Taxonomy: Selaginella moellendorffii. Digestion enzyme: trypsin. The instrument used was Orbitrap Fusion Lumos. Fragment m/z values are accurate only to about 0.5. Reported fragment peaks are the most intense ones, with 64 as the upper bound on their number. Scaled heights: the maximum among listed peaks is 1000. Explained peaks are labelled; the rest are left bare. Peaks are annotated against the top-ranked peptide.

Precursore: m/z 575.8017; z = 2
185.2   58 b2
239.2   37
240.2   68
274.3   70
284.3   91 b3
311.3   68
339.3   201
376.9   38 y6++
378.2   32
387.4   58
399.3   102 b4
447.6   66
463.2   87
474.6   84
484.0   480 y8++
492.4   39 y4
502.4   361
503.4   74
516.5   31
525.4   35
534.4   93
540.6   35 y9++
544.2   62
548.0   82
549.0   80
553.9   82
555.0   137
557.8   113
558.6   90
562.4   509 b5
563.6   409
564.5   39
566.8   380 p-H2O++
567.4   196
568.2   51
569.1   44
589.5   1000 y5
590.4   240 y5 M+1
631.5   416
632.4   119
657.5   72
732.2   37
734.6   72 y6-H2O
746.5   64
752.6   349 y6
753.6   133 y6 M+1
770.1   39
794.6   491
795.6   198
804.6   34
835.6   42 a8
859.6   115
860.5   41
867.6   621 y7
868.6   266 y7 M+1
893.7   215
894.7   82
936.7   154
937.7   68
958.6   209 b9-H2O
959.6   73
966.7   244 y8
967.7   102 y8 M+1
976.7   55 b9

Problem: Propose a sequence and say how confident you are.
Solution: ALVDYPGM[Oxidation]IR 99%

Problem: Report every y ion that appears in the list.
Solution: y4, y5, y6, y7, y8 and y9.

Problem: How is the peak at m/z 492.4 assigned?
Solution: The peak at m/z 492.4 is the ion y4, which here means the last 4 residues (GMIR), charge 1+.

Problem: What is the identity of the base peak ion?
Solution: m/z 589.5 corresponds to y5, i.e. the last 5 residues (PGMIR), charge 1+.

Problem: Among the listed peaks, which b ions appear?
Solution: b2, b3, b4, b5 and b9.